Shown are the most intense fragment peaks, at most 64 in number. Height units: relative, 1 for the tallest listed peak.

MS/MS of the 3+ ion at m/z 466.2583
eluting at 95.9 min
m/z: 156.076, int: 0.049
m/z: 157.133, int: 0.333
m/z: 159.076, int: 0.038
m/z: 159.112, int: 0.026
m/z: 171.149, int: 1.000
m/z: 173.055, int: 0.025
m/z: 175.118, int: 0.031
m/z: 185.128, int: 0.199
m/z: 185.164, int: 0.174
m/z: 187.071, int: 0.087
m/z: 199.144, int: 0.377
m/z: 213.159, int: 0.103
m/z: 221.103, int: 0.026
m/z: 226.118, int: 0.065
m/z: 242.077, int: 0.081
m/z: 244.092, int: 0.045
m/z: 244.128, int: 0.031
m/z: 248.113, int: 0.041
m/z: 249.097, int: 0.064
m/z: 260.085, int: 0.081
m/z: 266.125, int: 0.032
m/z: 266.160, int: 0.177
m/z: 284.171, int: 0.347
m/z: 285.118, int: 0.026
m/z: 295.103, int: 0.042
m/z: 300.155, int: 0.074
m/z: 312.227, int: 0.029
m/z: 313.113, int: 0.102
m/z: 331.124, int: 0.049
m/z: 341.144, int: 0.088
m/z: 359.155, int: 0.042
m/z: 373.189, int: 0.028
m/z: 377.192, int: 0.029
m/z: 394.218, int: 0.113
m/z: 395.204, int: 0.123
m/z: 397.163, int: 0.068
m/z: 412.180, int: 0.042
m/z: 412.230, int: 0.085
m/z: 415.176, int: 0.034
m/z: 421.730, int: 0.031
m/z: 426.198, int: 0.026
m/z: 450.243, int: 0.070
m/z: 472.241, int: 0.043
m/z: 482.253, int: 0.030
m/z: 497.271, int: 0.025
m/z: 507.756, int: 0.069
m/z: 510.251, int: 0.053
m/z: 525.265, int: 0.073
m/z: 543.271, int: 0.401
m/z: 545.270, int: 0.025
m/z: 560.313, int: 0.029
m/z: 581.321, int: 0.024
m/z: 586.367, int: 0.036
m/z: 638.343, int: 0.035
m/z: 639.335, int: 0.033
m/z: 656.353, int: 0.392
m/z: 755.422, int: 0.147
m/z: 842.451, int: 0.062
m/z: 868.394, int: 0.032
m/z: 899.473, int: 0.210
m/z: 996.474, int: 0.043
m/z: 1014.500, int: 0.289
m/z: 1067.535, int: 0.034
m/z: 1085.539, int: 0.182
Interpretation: VVLADGSVLMQHK [0.99]
Monoisotopic mass: 1395.7544 Da | Backbone bonds with an ion: 10 of 12 | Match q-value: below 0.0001 | Observed mass: 1395.753 Da
Assignments:
157.133 → internal LA-CO
159.076 → internal AD-CO
171.149 → a2
173.055 → internal DG
185.128 → internal LA
185.164 → internal VL-CO
187.071 → internal AD
199.144 → b2
213.159 → internal VL
226.118 → internal GSV-H2O
242.077 → internal DGS-H2O
244.092 → internal ADG
244.128 → internal GSV
260.085 → internal DGS
266.125 → internal QH
266.160 → y2-H2O
284.171 → y2
300.155 → internal LAD
312.227 → b3
331.124 → internal ADGS
359.155 → internal DGSV
373.189 → internal LMQ
394.218 → y3-H2O
395.204 → y3-NH3
397.163 → internal MQH
412.230 → y3
421.730 → y7^2
450.243 → y8^2
507.756 → y9^2
510.251 → internal LMQH
543.271 → y4
656.353 → y5
755.422 → y6
842.451 → y7
899.473 → y8
1014.500 → y9
1067.535 → y10-H2O
1085.539 → y10

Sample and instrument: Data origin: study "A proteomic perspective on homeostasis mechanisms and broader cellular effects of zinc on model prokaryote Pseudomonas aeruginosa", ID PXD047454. Derived from Pseudomonas aeruginosa PAO1. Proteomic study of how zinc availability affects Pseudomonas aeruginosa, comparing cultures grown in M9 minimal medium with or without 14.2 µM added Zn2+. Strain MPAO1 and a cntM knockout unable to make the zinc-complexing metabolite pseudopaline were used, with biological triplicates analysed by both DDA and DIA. Proteolytic enzyme: trypsin. Instrument = Q Exactive.